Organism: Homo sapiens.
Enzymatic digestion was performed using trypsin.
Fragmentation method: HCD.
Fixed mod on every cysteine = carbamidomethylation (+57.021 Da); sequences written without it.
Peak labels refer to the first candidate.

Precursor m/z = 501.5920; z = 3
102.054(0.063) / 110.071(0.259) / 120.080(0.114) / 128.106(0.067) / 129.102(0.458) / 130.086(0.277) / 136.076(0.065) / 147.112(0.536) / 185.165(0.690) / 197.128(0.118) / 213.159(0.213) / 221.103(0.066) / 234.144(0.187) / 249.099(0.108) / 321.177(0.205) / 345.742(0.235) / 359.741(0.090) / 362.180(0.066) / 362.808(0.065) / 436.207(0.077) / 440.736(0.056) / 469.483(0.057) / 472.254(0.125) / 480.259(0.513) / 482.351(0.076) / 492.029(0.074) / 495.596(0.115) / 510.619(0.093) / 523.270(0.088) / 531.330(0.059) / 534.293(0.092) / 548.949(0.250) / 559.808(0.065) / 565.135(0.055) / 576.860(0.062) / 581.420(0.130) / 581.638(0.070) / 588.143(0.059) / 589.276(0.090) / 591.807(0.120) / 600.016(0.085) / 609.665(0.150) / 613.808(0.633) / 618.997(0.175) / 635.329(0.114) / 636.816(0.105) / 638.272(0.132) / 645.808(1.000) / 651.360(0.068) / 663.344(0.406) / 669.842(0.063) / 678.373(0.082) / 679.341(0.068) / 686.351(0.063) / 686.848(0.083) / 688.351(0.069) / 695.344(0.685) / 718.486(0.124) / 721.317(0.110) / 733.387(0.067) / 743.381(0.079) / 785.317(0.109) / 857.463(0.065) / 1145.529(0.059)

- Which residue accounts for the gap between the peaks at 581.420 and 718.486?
  Between the peaks lies a gap of 137.066, matching histidine (H), for which the residue mass is 137.059.

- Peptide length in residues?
  13 residues in total.

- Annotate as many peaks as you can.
  147.112 = y1, 234.144 = y2, 321.177 = y3, 436.207 = y4, 638.272 = y6, 785.317 = y7, 589.276 = y10²⁺, 645.808 = y11²⁺, 695.344 = y12²⁺, 213.159 = b2, 482.351 = b4, 581.420 = b5, 718.486 = b6, 359.741 = b6²⁺, 534.293 = b9²⁺, 591.807 = b10²⁺, 635.329 = b11²⁺, 129.102 = y1-H2O, 130.086 = y1-NH3, 636.816 = y11-H2O²⁺, 686.351 = y12-H2O²⁺, 686.848 = y12-NH3²⁺, 669.842 = b12-H2O²⁺, 185.165 = a2, 495.596 = precursor-H2O³⁺, 110.071 = imm. H

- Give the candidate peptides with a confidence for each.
  1. LVIRVHM[+15.9949]SDDSSK, probability 0.99